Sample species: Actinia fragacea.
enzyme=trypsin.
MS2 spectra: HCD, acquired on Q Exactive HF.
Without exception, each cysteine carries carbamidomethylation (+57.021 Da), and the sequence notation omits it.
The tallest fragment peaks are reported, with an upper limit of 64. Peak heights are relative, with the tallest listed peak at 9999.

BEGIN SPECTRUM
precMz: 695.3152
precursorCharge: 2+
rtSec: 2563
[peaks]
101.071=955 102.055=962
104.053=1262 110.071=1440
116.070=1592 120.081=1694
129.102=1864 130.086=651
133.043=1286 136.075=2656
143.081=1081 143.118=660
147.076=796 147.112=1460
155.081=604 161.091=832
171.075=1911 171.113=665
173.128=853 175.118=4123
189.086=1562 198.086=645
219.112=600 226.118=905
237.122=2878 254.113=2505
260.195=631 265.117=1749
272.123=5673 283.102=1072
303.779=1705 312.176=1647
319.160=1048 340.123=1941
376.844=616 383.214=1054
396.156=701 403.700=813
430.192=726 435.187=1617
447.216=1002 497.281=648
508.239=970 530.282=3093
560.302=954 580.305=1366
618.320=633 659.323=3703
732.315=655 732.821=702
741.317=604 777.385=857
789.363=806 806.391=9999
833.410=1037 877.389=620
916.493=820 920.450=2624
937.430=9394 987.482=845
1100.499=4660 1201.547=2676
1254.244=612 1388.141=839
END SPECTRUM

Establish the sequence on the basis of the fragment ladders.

The 2+ precursor at m/z 695.3152 corresponds to a neutral mass of 1388.616 Da.

y ladder, starting at 19.018 for water plus a proton, read from the C-terminus:
y1 175.118: +156.100 = R
y2 312.176: +137.058 = H
y3 383.214: +71.038 = A
y4 530.282: +147.068 = F
y5 659.323: +129.041 = E
y6 806.391: +147.068 = F
y7 937.430: +131.039 = M
y8 1100.499: +163.069 = Y
y9 1201.547: +101.048 = T
Subtract the last y ion from the whole peptide (MH+): 188.08 = maybe G + M, or S + T; order not shown

The steps fix (188.08 Da)TYMFEFAHR, where a mass stands for residues that they leave open.

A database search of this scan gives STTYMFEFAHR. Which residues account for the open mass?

The gap of 188.08 is ST, calculated 188.080.
Whole peptide: calculated 1388.618 Da, measured 1388.616.

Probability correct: 99%
Peak annotations:
imm. E 102.055
imm. M 104.053
imm. H 110.071
imm. F 120.081
imm. Y 136.075
a2 161.091
b2-H2O 171.075
y1 175.118
b2 189.086
FA internal 219.112
TY-CO internal 237.122
TY internal 265.117
b3-H2O 272.123
y2 312.176
y3 383.214
TYM internal 396.156
y6 2+ 403.700
b4-H2O 435.187
y4 530.282
y5 659.323
y6-NH3 789.363
y6 806.391
y7 937.430
y8 1100.499
y9 1201.547